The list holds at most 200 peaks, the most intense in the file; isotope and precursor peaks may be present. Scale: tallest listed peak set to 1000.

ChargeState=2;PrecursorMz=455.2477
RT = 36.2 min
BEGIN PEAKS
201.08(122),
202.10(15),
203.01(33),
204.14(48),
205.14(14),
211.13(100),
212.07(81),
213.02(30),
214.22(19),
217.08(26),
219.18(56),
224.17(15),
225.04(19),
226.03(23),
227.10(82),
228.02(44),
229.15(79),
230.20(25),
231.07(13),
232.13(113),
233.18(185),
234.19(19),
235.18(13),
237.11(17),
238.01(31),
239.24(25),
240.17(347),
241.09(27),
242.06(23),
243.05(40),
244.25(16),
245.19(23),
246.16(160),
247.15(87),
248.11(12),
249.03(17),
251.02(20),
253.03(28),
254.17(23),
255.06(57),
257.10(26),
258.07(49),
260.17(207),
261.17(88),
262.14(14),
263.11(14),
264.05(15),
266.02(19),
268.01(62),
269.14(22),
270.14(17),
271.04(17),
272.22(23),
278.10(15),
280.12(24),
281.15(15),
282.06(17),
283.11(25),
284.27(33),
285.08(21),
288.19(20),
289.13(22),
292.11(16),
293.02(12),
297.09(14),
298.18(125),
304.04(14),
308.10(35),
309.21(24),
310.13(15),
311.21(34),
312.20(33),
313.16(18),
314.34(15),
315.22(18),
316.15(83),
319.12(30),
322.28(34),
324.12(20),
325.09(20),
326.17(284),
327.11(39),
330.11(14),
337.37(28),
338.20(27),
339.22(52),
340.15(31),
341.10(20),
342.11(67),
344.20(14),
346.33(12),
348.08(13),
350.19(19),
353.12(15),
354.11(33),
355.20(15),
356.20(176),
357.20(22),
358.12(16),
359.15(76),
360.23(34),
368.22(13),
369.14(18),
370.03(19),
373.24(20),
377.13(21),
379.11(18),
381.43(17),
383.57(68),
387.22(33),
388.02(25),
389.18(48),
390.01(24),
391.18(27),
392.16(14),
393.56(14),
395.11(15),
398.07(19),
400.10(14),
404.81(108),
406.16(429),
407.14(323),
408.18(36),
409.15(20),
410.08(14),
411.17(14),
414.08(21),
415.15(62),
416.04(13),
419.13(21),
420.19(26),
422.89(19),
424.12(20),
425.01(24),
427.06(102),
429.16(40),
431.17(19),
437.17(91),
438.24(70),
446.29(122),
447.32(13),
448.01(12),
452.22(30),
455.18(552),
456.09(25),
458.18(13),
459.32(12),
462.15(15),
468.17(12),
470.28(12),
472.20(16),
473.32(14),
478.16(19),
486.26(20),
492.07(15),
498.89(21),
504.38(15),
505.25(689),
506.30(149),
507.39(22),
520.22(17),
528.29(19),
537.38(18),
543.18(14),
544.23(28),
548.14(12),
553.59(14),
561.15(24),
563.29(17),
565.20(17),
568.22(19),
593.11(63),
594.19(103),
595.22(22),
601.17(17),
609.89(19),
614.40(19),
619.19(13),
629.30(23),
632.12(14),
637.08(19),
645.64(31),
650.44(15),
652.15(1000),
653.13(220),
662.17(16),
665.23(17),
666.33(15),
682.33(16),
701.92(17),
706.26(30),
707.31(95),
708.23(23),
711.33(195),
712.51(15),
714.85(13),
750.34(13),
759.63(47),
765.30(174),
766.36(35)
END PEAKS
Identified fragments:
| m/z | ion |
|---|---|
| 246.16 | y2 +VK |
| 406.16 | y3 +C[Carbamidomethyl] |
| 505.25 | y4 +V |
| 652.15 | y5 +F |
| 765.30 | y6 +L |
| 258.07 | b3 +GSL |
| 240.17 | b3-18 |
| 446.29 | parent-18^2 |
| 506.30 | y4+i |
| 653.13 | y5+i |
| 766.36 | y6+i |
Best hit: GSLFVC[Carbamidomethyl]VK
Confidence: 0.99
Mods: carbamidomethylation on C6
Formula: C41H68N10O11S
Calculated mass: 908.4790 Da
Precursor mass error: +2.1 ppm
Protein: UDP-N-acetylmuramoyl-L-alanyl-D-glutamate--2,6-diaminopimelate ligase (murE, Q03523)
Position in protein: 37-44
Precursor neutral mass: 908.481 Da

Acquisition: Sample source (organism): Bacillus subtilis subsp. subtilis NCIB 3610 = ATCC 6051 = DSM 10. Sample details: strain: NCIB 3610; material: pellicle biofilm cells; time: 28 h. The protease here was trypsin. Fragmented by HCD. Fragments were measured at unit resolution, so match them within 0.5 m/z.